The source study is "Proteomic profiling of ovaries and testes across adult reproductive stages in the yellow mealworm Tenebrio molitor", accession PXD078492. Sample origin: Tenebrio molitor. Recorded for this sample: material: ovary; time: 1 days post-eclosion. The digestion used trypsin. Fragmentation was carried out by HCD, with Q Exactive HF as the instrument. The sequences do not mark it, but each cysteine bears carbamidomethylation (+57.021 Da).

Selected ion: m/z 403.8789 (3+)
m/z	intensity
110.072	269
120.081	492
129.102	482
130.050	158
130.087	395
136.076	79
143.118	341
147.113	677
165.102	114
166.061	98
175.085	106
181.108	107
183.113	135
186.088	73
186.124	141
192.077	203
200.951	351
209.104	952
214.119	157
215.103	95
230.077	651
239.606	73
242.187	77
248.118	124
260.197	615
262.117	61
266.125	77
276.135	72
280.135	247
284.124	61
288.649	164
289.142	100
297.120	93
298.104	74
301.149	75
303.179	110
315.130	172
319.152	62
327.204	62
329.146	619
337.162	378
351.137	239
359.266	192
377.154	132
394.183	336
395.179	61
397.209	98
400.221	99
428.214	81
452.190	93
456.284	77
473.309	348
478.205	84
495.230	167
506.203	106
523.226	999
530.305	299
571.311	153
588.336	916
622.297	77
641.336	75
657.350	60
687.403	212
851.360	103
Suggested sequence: AHQGEVDNVIK
Match probability: 99%
Other candidates: none close
PTMs: none; Theoretical neutral mass: 1208.6149 Da; Explained intensity: 71%; Bonds covered: 9 of 10; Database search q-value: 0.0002; Measured neutral mass: 1208.615 Da; Order not shown by the fragments: A1-H2
Labelled peaks:
110.072: imm(H)
129.102: y1-H2O
130.087: y1-NH3
147.113: y1
181.108: a2
186.088: int QG
186.124: int NV-CO
209.104: b2
214.119: int NV
215.103: int VD
230.077: int DN
242.187: y2-H2O
260.197: y2
262.117: b5 2+
266.125: int HQ
297.120: int QGE-H2O
315.130: int QGE
319.152: b3-H2O
327.204: int NVI
329.146: int VDN
337.162: b3
359.266: y3
377.154: b4-NH3
394.183: b4
428.214: int VDNV
452.190: int HQGE
456.284: y4-NH3
473.309: y4
495.230: a5
506.203: b5-NH3
523.226: b5
571.311: y5-NH3
588.336: y5
622.297: b6
687.403: y6
851.360: b8